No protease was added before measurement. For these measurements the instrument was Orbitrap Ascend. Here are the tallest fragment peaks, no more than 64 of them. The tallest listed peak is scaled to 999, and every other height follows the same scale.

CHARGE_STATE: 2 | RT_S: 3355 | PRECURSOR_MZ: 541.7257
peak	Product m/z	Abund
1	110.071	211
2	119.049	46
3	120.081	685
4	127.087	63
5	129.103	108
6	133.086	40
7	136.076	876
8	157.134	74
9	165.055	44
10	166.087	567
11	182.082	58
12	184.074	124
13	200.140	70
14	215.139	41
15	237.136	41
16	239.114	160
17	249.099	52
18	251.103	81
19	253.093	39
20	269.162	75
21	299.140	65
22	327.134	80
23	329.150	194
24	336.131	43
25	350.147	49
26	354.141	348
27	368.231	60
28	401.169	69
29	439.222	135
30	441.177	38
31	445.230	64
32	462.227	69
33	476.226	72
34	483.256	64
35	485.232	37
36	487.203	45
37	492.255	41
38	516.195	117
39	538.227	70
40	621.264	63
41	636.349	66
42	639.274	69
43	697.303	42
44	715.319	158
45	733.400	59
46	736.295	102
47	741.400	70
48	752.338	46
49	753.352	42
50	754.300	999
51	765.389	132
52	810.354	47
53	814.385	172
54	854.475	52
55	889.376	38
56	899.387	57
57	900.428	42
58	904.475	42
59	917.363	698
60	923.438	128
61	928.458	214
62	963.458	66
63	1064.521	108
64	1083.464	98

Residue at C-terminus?
Phenylalanine [F].

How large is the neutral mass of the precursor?
1081.437 Da, where the mass equals 2 times (m/z − 1.00728).

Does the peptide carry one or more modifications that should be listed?
The answer is no.

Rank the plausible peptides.
THDPSTDYF, firm, 99%

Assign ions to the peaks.
110.071 (H immonium), 120.081 (F immonium), 136.076 (Y immonium), 166.087 (y1), 239.114 (b2), 253.093 (internal-HD), 329.150 (y2), 336.131 (b3-H2O), 350.147 (internal-HDP), 354.141 (b3), 401.169 (internal-DPST), 538.227 (b5), 621.264 (b6-H2O), 639.274 (b6), 736.295 (b7-H2O), 754.300 (b7), 889.376 (a8), 917.363 (b8)

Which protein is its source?
Zinc finger BED domain-containing protein 6 (ZBED6, P86452), residues 488 to 496.

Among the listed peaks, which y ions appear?
y1 and y2.

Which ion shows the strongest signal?
m/z 754.300 = b7; the first 7 residues (THDPSTD), charge 1+.

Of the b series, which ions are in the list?
b2, b3, b5, b6, b7 and b8.